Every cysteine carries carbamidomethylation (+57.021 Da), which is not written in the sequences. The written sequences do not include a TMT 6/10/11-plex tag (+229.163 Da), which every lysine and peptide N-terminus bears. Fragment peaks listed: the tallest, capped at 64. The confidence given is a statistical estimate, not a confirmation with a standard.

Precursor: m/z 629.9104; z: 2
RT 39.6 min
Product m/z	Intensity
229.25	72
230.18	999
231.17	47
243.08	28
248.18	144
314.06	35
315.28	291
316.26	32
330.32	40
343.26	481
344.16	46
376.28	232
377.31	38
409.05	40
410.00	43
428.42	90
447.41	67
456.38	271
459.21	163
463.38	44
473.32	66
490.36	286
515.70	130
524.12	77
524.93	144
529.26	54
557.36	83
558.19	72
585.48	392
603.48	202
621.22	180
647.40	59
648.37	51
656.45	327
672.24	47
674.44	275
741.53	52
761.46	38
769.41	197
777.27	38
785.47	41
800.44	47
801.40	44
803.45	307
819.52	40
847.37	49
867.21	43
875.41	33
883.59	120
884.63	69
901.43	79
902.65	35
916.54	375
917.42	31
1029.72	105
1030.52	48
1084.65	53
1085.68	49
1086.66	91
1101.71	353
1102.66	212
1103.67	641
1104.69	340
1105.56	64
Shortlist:
1. LLEAINK: 99%
PTMs: only the fixed ones | Formula: C52[13C]8H105N11[15N]2O15 | Calculated monoisotopic mass: 1257.8062 Da | Measured neutral mass: 1257.806 Da | Residues the ladder does not order: none
Peak identities:
ion	m/z
a1	315.28
b1	343.26
y1	376.28
y1 isotope	377.31
a2	428.42
b2	456.38
y2-NH3	473.32
y2	490.36
a3	557.36
b3	585.48
y3	603.48
parent-H2O 2+	621.22
b4	656.45
y4	674.44
a5	741.53
b5	769.41
y5-H2O	785.47
y5	803.45
b6	883.59
b6 isotope	884.63
y6	916.54
y6 isotope	917.42

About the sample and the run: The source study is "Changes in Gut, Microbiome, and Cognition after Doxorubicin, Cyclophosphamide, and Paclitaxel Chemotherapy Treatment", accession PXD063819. The sample derives from Mus musculus. Proteins were digested with trypsin. Recorded on Orbitrap Eclipse. Fragment masses are of low resolution, good to about 0.5 m/z.